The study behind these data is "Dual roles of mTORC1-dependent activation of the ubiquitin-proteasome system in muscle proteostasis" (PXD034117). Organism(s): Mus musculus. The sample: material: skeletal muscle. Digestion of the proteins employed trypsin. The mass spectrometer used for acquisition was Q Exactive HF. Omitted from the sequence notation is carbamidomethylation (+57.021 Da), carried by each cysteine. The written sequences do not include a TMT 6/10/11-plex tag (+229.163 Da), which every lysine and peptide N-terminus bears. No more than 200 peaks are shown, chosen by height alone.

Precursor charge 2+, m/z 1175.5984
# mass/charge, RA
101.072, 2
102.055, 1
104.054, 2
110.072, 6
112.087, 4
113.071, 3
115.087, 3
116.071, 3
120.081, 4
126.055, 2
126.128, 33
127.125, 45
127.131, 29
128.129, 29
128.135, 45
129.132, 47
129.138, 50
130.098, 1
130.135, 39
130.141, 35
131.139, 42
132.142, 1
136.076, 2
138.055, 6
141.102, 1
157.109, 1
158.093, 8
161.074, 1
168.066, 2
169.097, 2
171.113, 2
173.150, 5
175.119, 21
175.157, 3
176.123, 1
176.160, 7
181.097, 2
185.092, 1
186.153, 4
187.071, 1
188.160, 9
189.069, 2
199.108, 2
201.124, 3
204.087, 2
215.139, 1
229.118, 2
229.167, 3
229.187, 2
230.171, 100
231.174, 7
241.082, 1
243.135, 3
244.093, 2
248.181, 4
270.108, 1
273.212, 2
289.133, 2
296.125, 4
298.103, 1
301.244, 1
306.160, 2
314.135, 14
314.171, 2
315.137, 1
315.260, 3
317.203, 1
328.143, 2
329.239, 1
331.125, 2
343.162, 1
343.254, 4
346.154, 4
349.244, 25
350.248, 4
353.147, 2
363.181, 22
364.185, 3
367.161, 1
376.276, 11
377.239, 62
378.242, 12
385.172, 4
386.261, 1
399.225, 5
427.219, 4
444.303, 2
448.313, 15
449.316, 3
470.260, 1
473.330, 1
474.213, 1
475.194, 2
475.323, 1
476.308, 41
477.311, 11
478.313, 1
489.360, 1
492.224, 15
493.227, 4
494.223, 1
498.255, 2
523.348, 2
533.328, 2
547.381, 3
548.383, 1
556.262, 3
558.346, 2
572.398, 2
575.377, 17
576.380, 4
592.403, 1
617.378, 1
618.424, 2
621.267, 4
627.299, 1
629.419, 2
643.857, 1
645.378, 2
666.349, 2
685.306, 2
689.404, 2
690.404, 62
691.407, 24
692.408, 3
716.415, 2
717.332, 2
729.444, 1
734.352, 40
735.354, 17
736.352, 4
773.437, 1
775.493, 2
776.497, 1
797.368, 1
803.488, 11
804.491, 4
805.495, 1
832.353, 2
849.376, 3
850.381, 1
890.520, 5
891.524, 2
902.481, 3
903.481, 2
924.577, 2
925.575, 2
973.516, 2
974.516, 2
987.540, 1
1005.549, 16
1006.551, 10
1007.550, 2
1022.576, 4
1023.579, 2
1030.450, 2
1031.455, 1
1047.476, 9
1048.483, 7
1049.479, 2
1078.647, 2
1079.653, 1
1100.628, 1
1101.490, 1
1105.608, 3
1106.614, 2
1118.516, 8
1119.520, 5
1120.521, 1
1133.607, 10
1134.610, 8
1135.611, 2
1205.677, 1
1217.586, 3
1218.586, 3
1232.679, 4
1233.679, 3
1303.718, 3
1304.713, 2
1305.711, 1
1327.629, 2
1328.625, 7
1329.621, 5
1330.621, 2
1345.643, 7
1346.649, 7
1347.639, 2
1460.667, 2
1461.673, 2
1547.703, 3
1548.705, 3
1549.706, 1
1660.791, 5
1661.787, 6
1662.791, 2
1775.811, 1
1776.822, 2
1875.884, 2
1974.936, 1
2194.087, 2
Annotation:
230.171  intact tag
690.404  b4
377.239  b1
129.138  tag reporter
129.132  tag reporter
127.125  tag reporter
128.135  tag reporter
131.139  tag reporter
476.308  b2
734.352  y6
130.135  tag reporter
130.141  tag reporter
126.128  tag reporter
128.129  tag reporter
127.131  tag reporter
349.244  a1
691.407  b4 isotope
363.181  y3
175.119  y1
575.377  b3
735.354  y6 isotope
1005.549  b7
448.313  a2
492.224  y4
314.135  int(PTD)
378.242  b1 isotope
477.311  b2 isotope
803.488  b5
1006.551  b7 isotope
1133.607  b8
1047.476  y9
1118.516  y10
1134.610  b8 isotope
158.093  y1-NH3
1048.483  y9 isotope
231.174  intact tag isotope
1345.643  y12
1328.625  y12-NH3
1346.649  y12 isotope
1661.787  y15 isotope
1329.621  y12-NH3 isotope
890.520  b6
1119.520  y10 isotope
1660.791  y15
576.380  b3 isotope
621.267  y5
120.081  immonium F
385.172  int(APTD)
350.248  a1 isotope
804.491  b5 isotope
1232.679  b9
736.352  y6 2nd isotope
427.219  int(PTDI)
296.125  int(PTD-H2O)
346.154  y3-NH3
112.087  immonium R-NH3
493.227  y4 isotope
449.316  a2 isotope
547.381  a3
1233.679  b9 isotope
556.262  int(PTDIE)
201.124  int(LS)
364.185  y3 isotope
1548.705  y14 isotope
692.408  b4 2nd isotope
1217.586  y11
849.376  y7
1303.718  b10
1547.703  y14
1105.608  a8
1218.586  y11 isotope
243.135  int(IE)
199.108  int(PT)
1030.450  y9-NH3
101.072  immonium Q
1304.713  b10 isotope
289.133  y2-NH3
229.118  int(DL)
244.093  int(DQ)
1662.791  y15 2nd isotope
331.125  int(SDQ)
775.493  a5
306.160  y2
1330.621  y12-NH3 2nd isotope
1327.629  y12-H2O
475.194  y4-NH3
1135.611  b8 2nd isotope
1776.822  y16 isotope
685.306  int(PTDIEE)
891.524  b6 isotope
1049.479  y9 2nd isotope
104.054  immonium M
314.171  int(VVD)
189.069  int(GM)
171.113  int(VA)
1106.614  a8 isotope
1461.673  y13 isotope
832.353  y7-NH3
1460.667  y13
181.097  int(PT-H2O)
1007.550  b7 2nd isotope
169.097  int(AP)
474.213  y4-H2O
987.540  b7-H2O
315.137  int(PTD) isotope
548.383  a3 isotope
1775.811  y16
343.162  int(DQV)
187.071  int(EG)
132.142  tag reporter isotope
102.055  immonium E
157.109  y1-H2O
776.497  a5 isotope
141.102  int(AP-CO)
1101.490  y10-NH3
161.074  int(GM-CO)
1031.455  y9-NH3 isotope
1549.706  y14 2nd isotope
1305.711  b10 2nd isotope
215.139  int(IE-CO)
805.495  b5 2nd isotope
176.123  y1 isotope
850.381  y7 isotope
478.313  b2 2nd isotope
1120.521  y10 2nd isotope
Candidates, best first: {"FVVDLSDQVAPTDIEEGMR": "99%"}
Modified residues: only the fixed ones
Formula: C99[13C]4H165N24[15N]O35S
Monoisotopic mass: 2349.1725 Da
Explained intensity: 88%
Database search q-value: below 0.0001
Protein: 26S proteasome regulatory subunit 7 (Psmc2, P46471)
Taxon: Mus musculus
Neutral mass: 2349.182 Da
Order not shown by the fragments: P11-T12